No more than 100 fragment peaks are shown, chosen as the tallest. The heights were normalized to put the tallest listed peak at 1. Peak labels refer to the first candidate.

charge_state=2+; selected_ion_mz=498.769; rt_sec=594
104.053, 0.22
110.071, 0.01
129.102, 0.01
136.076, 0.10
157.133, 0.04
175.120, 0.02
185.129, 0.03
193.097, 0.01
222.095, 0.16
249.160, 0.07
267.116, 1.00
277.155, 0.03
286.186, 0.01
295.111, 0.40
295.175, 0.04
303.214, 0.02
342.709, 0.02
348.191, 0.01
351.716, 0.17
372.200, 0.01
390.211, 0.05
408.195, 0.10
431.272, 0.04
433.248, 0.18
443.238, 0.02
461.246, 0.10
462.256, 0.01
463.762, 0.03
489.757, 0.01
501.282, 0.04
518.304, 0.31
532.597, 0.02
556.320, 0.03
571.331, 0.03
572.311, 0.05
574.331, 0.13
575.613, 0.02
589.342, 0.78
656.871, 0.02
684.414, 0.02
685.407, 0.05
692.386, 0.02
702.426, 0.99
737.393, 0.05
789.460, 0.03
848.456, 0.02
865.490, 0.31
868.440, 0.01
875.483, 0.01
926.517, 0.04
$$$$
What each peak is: 303.214 (y2 +RK), 431.272 (y3 +Q), 518.304 (y4 +S), 589.342 (y5 +A), 295.175 (y5²⁺), 702.426 (y6 +L), 351.716 (y6²⁺), 865.490 (y7 +Y), 433.248 (y7²⁺), 295.111 (b2 +MY), 408.195 (b3 +L), 129.102 (y1-H2O), 286.186 (y2-NH3), 501.282 (y4-NH3), 571.331 (y5-H2O), 572.311 (y5-NH3), 684.414 (y6-H2O), 342.709 (y6-H2O²⁺), 848.456 (y7-NH3), 267.116 (a2), 157.133 (internal LA-CO), 185.129 (internal LA), 249.160 (internal YL-CO), 277.155 (internal YL), 348.191 (internal YLA), 372.200 (internal SQR), 443.238 (internal ASQR), 104.053 (M immonium), 136.076 (Y immonium)
Ranked matches:
1. MYLASQRK (confidence 0.99)
Modifications: none
Monoisotopic mass: 995.5222 Da
Explained intensity: 86%
Backbone bonds with an ion: 6 of 7
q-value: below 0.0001
Organism: Akkermansia muciniphila
Observed mass: 995.523 Da

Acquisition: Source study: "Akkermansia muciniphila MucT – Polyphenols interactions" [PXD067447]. Taxon: Akkermansia muciniphila ATCC BAA-835. Sample conditions: strain: MucT (ATCC BAA-835); material: cells; medium: basal medium; treatment: vehicle control; time: 21 h. Digestion enzyme: trypsin. Note that the data were acquired on Orbitrap Exploris 480 with HCD fragmentation.